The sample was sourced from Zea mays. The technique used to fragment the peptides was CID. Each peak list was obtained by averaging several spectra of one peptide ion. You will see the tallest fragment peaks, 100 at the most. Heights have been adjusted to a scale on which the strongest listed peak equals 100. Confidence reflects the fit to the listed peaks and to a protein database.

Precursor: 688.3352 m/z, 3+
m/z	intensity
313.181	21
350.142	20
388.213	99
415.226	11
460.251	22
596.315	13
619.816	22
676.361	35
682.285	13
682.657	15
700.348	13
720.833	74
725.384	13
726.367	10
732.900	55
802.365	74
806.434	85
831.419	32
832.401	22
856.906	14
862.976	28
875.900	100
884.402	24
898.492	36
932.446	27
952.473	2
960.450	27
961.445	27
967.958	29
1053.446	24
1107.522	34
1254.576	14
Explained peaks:
313.181 b4
350.142 internal YW
388.213 y4
460.251 b5
682.657 precursor-NH3(3+)
720.833 y12(2+)
802.365 y13(2+)
831.419 y8
875.900 y14(2+)
932.446 y15(2+)
960.450 y9
961.445 y9+i
967.958 y16(2+)
1107.522 y10
1254.576 y11
Best candidate: GAALFYWFFEAEKDPGSK (prob. 99%)
Modifications: none
Monoisotopic mass: 2061.9836 Da
Bond coverage: 10 of 17
Residues whose order the peaks leave open: G1-A2, A11-D14, P15-K18